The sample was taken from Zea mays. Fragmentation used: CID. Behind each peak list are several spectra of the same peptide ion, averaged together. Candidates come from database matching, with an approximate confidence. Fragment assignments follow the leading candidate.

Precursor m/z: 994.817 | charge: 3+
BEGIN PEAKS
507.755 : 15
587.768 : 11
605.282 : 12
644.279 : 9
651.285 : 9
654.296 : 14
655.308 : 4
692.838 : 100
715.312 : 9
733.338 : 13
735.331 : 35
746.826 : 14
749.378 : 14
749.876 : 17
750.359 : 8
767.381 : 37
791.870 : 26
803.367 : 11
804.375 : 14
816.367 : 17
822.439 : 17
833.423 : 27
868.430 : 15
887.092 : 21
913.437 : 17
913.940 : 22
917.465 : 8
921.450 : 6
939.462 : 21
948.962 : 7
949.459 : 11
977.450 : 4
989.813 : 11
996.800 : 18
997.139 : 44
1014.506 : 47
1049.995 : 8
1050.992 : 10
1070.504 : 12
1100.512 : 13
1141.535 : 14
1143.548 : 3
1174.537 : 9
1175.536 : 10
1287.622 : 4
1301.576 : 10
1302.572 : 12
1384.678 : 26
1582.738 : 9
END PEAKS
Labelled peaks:
* 507.755 = y9^2+
* 587.768 = y10^2+
* 605.282 = y5
* 654.296 = b6
* 655.308 = b6 iso1
* 692.838 = y12^2+
* 733.338 = y6
* 749.378 = y13^2+
* 749.876 = y13^2+ iso1
* 750.359 = b7-17
* 767.381 = b7
* 804.375 = y7
* 833.423 = y15^2+
* 868.430 = b8
* 913.437 = y16^2+
* 913.940 = y16^2+ iso1
* 917.465 = y8
* 921.450 = b9-18
* 939.462 = b9
* 948.962 = y17^2+
* 949.459 = y17^2+ iso1
* 1014.506 = y9
* 1174.537 = y10
* 1175.536 = y10 iso1
* 1287.622 = y11
* 1384.678 = y12
First choice: DVDPLNLTAM(ox)AC(cam)PALPLC(cam)PLAQTEAER
Est. probability: 0.98
Mods: oxidation on M10, carbamidomethylation on C12 and carbamidomethylation on C18
Molecular formula: C126H208N34O43S3
Matched intensity: 59%
Protein: Sulfite reductase [ferredoxin], chloroplastic (SIR, O23813)
Order not fixed by the main ion series: D1-N6, P13-A14, T23-R27